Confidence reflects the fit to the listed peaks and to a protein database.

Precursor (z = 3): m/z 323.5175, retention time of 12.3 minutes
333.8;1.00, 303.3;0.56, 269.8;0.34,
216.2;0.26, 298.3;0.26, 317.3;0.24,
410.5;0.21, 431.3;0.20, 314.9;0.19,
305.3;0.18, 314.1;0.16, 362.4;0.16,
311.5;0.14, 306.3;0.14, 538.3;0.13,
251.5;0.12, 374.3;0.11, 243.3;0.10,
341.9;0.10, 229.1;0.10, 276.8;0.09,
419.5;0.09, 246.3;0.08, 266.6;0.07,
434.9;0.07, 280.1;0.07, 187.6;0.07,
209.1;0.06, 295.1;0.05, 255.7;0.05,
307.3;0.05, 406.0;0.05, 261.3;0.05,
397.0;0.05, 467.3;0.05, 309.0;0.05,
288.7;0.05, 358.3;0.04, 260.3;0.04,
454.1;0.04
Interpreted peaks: b8++ at 333.8; y3 at 303.3; b6++ at 269.8; y5++ at 216.2; b7++ at 298.3; b4 at 410.5; y5 at 431.3; b9++ at 362.4; b6 at 538.3; y4 at 374.3; y2 at 246.3; y9++ at 358.3
Best hit: RPGVGAGAGGR(+14.02)
Match confidence: 99%
Lower-ranked matches: none close
PTMs: methylation on R11
Formula: C39H69N17O12
Theoretical neutral mass: 967.5312 Da
Mass error: -0.5 ppm
Share of listed intensity explained: 57%
Bond coverage: 6 of 10

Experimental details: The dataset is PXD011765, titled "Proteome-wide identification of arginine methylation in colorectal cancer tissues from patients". Sample species: Homo sapiens. Recorded for this sample: material: colon tumour tissue, pooled from 10 patients; clinical group: colorectal cancer stage II and III. Proteins were subjected to digestion with trypsin. Fragmentation was carried out by CID, with LTQ Orbitrap Velos as the instrument. Low-resolution MS/MS; allow 0.5 m/z on fragment masses.